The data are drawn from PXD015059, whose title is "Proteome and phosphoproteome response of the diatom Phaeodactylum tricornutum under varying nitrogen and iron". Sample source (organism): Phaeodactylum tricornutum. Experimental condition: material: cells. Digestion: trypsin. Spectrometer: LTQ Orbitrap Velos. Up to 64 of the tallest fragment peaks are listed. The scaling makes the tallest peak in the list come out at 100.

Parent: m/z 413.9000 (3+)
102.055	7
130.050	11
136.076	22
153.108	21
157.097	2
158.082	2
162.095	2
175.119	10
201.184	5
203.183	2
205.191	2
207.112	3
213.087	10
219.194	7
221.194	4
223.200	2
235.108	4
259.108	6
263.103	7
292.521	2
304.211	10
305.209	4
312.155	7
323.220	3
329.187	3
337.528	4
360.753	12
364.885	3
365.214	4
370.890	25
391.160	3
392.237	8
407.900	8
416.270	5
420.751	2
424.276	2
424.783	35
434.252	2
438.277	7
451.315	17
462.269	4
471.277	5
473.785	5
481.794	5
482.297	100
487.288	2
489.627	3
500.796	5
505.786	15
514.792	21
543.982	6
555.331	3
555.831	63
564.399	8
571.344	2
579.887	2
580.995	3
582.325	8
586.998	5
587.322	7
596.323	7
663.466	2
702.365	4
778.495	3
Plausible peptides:
- (ac)-SFDQLK(itraq8)R: probable, 90%
Modifications: acetylation on the N-terminus and an iTRAQ 8-plex tag on K6
Precursor mass error: -11.6 ppm
Share of listed intensity explained: 53%
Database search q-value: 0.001
Protein match: Uncharacterized protein (PTTT1_LOCUS48213, A0A8J9TD98)
Protein positions: 2-8
Protein's organism: Phaeodactylum tricornutum
Assignments: [(102.055, "a1"), (130.050, "b1"), (175.119, "y1"), (235.108, "int. FD-CO"), (259.108, "b2-H2O"), (263.103, "int. FD"), (304.211, "y2(2+)"), (360.753, "y3(2+)"), (370.890, "y6(3+)"), (391.160, "int. FDQ"), (407.900, "p-H2O(3+)"), (416.270, "y4-NH3(2+)"), (424.783, "y4(2+)"), (473.785, "y5-NH3(2+)"), (482.297, "y5(2+)"), (555.831, "y6(2+)")]